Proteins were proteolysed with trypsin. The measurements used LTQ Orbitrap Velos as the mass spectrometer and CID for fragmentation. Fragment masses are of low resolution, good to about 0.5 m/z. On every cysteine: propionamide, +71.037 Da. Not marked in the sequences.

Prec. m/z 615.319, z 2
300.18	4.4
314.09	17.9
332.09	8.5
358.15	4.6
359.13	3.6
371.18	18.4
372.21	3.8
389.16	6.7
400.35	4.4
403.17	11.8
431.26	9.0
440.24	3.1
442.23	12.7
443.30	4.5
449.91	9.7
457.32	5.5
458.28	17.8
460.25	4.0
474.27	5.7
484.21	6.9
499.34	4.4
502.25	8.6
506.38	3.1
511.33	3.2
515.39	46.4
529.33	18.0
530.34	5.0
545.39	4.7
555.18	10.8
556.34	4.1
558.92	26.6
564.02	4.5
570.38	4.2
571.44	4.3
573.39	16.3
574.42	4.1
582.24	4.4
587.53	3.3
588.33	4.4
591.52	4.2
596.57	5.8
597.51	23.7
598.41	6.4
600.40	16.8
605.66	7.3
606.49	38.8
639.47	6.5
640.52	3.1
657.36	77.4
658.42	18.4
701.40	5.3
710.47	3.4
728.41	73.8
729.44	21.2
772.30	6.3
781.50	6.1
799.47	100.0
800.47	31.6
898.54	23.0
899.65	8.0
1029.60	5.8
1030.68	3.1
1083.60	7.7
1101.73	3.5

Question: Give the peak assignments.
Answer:
mz,ion
314.09,b3-H2O
332.09,b3
371.18,y3
372.21,y3 M+1
400.35,y9^2+
431.26,b4
440.24,y4-H2O
449.91,y10^2+
458.28,y4
474.27,a5
484.21,b5-H2O
502.25,b5
511.33,y5-H2O
515.39,y11^2+
529.33,y5
530.34,y5 M+1
545.39,a6
558.92,y12^2+
573.39,b6
574.42,b6 M+1
582.24,y6-H2O
600.40,y6
606.49,precursor-H2O^2+
657.36,y7
658.42,y7 M+1
701.40,b8
710.47,y8-H2O
728.41,y8
729.44,y8 M+1
781.50,y9-H2O
799.47,y9
800.47,y9 M+1
898.54,y10
899.65,y10 M+1
1029.60,y11
1030.68,y11 M+1
1083.60,b12

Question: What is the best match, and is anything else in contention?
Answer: LSMVAAGAASSHK
Estimated probability: 99%

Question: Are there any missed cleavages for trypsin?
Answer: None.

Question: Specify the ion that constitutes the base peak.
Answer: m/z: 799.47 | Ion: y9 | Description: the last 9 residues (AAGAASSHK), charge 1+

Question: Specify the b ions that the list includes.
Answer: b3, b4, b5, b6, b8 and b12.